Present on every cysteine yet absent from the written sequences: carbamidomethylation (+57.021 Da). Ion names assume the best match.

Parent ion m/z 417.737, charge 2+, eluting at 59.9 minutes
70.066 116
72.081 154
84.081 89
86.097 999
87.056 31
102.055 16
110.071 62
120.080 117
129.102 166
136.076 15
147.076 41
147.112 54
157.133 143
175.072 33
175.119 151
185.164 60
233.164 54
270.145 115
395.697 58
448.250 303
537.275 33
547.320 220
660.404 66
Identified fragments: 175.119 = y1 +R; 448.250 = y4 +SSV; 547.320 = y5 +V; 660.404 = y6 +L; 175.072 = b2 +SS; 270.145 = b3-18; 147.076 = a2; 72.081 = imm(V); 86.097 = imm(L/I)
Peptide: SSLVSSVR, confident, 98%
Modified residues: none
Monoisotopic mass: 833.4607 Da
Bonds covered: 4 of 7

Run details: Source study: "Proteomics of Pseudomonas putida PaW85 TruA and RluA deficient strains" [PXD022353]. Biological source: Pseudomonas putida KT2440. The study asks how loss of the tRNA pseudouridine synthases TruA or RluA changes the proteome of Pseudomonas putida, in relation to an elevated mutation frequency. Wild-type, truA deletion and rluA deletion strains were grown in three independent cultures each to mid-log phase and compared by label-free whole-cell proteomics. Conditions of this sample: strain: PaW85 (KT2440 isogenic); material: whole cells; genotype: rluA deletion; medium: M9 glucose + casamino acids; time: mid-log phase. The proteins underwent trypsin digestion. The mass spectrometer used for acquisition was LTQ Orbitrap XL.